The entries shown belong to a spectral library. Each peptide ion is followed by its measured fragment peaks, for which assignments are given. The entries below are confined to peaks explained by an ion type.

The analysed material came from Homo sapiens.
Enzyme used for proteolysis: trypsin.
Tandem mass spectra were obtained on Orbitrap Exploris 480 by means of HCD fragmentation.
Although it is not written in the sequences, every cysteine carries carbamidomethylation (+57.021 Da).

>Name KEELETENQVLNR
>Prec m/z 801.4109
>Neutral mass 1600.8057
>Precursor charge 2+
#ProductMz,Relative intensity,Ion
175.12,714,y1
240.13,522,b2-H2O
258.15,252,b2
289.16,173,y2
387.19,182,b3
402.25,278,y3
501.32,175,y4
629.31,124,b5
743.42,402,y6
792.41,340,prec-H2O(2+)
859.40,146,b7
872.46,364,y7
973.51,939,y8
1102.55,1000,y9
1200.57,149,b10
1215.64,728,y10
1326.66,141,y11-H2O
1327.66,154,y11-H2O+i
1344.68,986,y11
1473.72,721,y12
Match probability: 0.99

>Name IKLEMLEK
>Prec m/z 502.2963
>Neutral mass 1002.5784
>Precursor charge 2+
#ProductMz,Relative intensity,Ion
129.10,1000,y1-H2O
130.09,93,y1-NH3
147.11,151,y1
242.19,52,b2
276.15,60,y2
389.24,52,y3
437.24,68,y7-NH3(2+)
445.76,150,y7(2+)
520.28,91,y4
649.32,81,y5
762.41,493,y6
890.50,146,y7
Match probability: 0.99

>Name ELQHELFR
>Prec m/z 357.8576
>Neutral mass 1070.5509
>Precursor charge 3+
#ProductMz,Relative intensity,Ion
120.08,402,immonium F
158.09,140,y1-NH3
175.12,680,y1
215.14,186,a2
225.12,86,b2-H2O
249.10,589,internal HE-H2O
267.11,109,internal HE
305.16,107,y2-NH3
322.19,666,y2
351.19,567,y5(2+)
406.21,649,y6-H2O(2+)
406.71,1000,y6-NH3(2+)
435.27,427,y3
490.24,81,b4-H2O
491.23,61,b4-NH3
546.30,322,y4-H2O
564.31,895,y4
619.28,118,b5-H2O
701.37,165,y5
812.41,52,y6-NH3
Match probability: 0.99